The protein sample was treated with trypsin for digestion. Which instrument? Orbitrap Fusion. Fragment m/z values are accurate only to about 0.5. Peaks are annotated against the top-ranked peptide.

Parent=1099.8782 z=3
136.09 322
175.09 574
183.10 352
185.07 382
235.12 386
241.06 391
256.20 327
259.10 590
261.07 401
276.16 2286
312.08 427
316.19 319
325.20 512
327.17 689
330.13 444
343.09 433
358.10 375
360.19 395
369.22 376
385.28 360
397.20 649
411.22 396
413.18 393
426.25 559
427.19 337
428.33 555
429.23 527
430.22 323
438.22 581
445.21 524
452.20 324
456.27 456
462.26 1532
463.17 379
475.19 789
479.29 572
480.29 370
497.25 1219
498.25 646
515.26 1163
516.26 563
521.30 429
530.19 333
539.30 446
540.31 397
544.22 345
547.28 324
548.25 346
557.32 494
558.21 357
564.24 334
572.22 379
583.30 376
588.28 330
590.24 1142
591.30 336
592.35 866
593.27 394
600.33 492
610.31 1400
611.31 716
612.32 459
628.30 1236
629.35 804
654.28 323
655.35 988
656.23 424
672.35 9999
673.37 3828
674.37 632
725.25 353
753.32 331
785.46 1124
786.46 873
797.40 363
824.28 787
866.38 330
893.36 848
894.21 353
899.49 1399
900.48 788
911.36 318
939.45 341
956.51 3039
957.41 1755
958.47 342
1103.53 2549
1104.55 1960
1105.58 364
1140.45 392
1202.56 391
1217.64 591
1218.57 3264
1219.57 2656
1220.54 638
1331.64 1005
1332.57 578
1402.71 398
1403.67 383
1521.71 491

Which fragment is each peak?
[(136.09, "immonium Y"), (175.09, "y1"), (256.20, "a3"), (259.10, "y2-NH3"), (276.16, "y2"), (385.28, "b4"), (438.22, "b5-H2O"), (456.27, "b5"), (462.26, "y4"), (463.17, "y4 M+1"), (539.30, "b6-H2O"), (610.31, "b7-H2O"), (611.31, "b7-H2O M+1"), (628.30, "b7"), (655.35, "y6-NH3"), (656.23, "y6-NH3 M+1"), (672.35, "y6"), (673.37, "y6 M+1"), (785.46, "y7"), (899.49, "y8"), (900.48, "y8 M+1"), (956.51, "y9"), (957.41, "y9 M+1"), (1103.53, "y10"), (1104.55, "y10 M+1"), (1217.64, "b12"), (1218.57, "y11"), (1219.57, "y11 M+1"), (1331.64, "y12"), (1332.57, "y12 M+1"), (1402.71, "y13"), (1403.67, "y13 M+1")]

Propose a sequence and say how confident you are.
LGITATAPYVDDYASVEEALDFGNIPIGETR
Match confidence: 0.99
Alternatives: none

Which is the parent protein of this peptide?
Peptidase-like (Tery_1891, Q114C7), residues 544 to 574.

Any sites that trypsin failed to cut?
No missed cleavages.